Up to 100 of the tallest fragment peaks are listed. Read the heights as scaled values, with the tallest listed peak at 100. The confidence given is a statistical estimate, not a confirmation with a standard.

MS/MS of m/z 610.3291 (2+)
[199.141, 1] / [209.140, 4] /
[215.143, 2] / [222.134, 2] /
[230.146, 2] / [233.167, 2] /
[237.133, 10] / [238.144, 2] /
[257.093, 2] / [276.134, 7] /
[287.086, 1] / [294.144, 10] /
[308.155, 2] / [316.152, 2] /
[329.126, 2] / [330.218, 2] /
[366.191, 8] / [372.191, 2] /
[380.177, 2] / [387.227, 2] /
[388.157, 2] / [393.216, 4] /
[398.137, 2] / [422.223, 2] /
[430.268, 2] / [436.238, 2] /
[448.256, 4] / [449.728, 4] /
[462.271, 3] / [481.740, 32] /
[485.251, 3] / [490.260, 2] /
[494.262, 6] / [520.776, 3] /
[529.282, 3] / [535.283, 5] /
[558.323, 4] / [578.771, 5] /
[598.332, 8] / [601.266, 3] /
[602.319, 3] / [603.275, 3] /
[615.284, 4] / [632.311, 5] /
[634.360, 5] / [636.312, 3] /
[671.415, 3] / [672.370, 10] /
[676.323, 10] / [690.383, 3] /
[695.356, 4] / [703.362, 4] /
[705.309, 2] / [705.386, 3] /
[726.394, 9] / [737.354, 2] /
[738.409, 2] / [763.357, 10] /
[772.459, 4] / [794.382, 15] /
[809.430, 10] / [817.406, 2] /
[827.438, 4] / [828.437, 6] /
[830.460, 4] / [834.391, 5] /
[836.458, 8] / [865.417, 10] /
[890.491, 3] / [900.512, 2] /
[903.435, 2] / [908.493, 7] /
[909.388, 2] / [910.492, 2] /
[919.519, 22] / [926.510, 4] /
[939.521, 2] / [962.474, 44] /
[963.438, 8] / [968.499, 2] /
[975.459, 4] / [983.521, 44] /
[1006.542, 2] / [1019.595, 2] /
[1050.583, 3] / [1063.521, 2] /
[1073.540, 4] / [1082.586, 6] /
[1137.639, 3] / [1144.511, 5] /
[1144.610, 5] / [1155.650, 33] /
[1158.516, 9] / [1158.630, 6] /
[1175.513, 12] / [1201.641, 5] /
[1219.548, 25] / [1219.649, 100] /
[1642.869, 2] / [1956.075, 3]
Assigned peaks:
| m/z | ion |
|---|---|
| 294.144 | y2 |
| 393.216 | y3 |
| 494.262 | y4 |
| 836.458 | y7 |
| 983.521 | y8 |
| 1082.586 | y9 |
| 237.133 | b2 |
| 485.251 | b4 |
| 598.332 | b5 |
| 726.394 | b6 |
| 827.438 | b7 |
| 926.510 | b8 |
| 1073.540 | b9 |
| 276.134 | y2-H2O |
| 558.323 | y5-CH4SO |
| 772.459 | y7-CH4SO |
| 919.519 | y8-CH4SO |
| 366.191 | b3-H2O |
| 809.430 | b7-H2O |
| 908.493 | b8-H2O |
| 209.140 | a2 |
| 1219.649 | prec |
Top candidate: HVFTLQTVM(+15.99)K
Assignment confidence: 0.99
Chemical formula: C55H90N14O15S
Intensity explained: 41%
Bonds covered: 9 of 9
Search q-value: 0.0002
Stretches of unproven order: none

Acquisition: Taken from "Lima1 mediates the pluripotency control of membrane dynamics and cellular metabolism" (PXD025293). The sample was prepared from Mus musculus. Conditions of this sample: treatment: proximity-dependent biotinylation of Lima1 interactors; extract: anti-biotin antibody enrichment of biotinylated peptides. The protease here was trypsin. Mass spectrometer: timsTOF Pro. The software merged each recognised isotope cluster into one peak at charge 1.